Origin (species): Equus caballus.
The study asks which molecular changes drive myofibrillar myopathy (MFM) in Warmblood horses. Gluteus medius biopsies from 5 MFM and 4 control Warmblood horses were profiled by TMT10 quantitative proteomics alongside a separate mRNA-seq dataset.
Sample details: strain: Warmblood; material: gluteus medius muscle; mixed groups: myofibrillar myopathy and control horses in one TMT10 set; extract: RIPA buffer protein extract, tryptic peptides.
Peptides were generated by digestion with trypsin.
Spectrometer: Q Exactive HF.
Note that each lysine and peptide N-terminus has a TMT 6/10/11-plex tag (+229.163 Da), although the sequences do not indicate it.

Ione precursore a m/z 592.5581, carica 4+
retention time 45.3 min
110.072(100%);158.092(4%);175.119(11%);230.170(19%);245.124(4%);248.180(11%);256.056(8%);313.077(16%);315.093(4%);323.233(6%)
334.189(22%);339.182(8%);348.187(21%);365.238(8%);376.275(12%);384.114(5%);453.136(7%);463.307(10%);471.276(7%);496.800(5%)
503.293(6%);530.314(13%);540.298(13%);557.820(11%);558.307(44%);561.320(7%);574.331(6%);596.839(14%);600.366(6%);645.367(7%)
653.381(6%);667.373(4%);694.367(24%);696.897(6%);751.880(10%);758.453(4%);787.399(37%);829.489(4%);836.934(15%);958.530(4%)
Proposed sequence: GPSSHVADASDREALAAGALSR
Posterior probability: 0.99
Other contenders: none found
Mods: only the fixed ones | Formula: C95[13C]4H164N31[15N]O35 | Theoretical neutral mass: 2366.2141 Da | Mass error: -4.6 ppm | Backbone bonds with an ion: 14 of 21 | Taxon: Equus caballus | Order taken from the database: G1-S3, A9-D11, G18-S21
Labelled peaks:
immonium H: 110.072
y1-17: 158.092
y1: 175.119
whole tag: 230.170
y2-17: 245.124
b5-18^2+: 339.182
b5^2+: 348.187
b3: 471.276
y5: 503.293
a4: 530.314
b4-18: 540.298
y11^2+: 557.820
b4: 558.307
y6: 574.331
y7: 645.367
y14^2+: 694.367
y15^2+: 751.880
y8: 758.453
y16^2+: 787.399
y9: 829.489
y17^2+: 836.934
y10: 958.530